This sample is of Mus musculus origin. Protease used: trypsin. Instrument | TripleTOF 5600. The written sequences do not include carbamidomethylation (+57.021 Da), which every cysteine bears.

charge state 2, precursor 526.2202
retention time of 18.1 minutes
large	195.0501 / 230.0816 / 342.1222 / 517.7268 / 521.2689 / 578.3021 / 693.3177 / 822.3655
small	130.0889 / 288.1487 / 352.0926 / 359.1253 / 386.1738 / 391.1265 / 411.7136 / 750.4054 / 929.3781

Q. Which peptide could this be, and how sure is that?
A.
1. DNEDGSTWK	0.99

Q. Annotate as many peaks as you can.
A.
ion	m/z
y1-NH3	130.0889
b2	230.0816
b3	359.1253
y4	521.2689
y5	578.3021
y6	693.3177
y7	822.3655